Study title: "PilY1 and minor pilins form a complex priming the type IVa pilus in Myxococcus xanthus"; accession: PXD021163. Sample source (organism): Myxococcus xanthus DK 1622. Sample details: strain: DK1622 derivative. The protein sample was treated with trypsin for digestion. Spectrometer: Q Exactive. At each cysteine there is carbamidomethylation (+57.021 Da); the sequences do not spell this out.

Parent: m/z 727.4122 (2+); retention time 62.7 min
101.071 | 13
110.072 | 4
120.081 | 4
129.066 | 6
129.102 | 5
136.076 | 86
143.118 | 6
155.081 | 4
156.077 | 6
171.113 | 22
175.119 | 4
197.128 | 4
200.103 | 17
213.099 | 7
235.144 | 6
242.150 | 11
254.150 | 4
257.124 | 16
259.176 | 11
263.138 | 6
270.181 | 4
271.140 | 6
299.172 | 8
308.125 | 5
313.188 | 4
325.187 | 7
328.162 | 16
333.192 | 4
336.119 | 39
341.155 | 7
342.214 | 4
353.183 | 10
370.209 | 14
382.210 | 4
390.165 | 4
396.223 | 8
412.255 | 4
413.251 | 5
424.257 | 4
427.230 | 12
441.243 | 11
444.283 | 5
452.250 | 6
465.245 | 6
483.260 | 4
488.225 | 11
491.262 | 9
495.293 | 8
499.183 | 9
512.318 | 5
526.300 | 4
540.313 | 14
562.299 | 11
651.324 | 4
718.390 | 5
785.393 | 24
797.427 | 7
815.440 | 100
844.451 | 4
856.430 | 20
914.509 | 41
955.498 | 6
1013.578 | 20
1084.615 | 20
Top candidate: LGAQAVVPGVAGTWK (0.99)
PTMs: none; Formula: C67H108N18O18; Explained intensity: 53%; Bonds covered: 10 of 14; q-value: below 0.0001; From protein: histidine kinase (MXAN_6735, Q1CXM1); Position in protein: 714-728; Measured neutral mass: 1452.810 Da; Residues whose order the peaks leave open: L1-G2, G9-V10, G12-T13, W14-K15
Fragment assignments:
imm. Q	101.07
y(1)-H2O	129.10
a(2)	143.12
b(2)	171.11
b(3)	242.15
VPG internal	254.15
GAQ internal	257.12
AVV internal	270.18
AQA internal	271.14
QAV internal	299.17
PGVA internal	325.19
GAQA internal	328.16
y(2)	333.19
a(4)	342.21
b(4)-NH3	353.18
b(4)	370.21
PGVAG internal	382.21
a(5)	413.25
b(5)	441.24
PGVAGT internal	483.26
y(4)	491.26
a(6)	512.32
b(6)	540.31
y(5)	562.30
y(7)	718.39
y(8)-H2O	797.43
y(8)	815.44
y(9)	914.51
y(10)	1013.58
y(11)	1084.62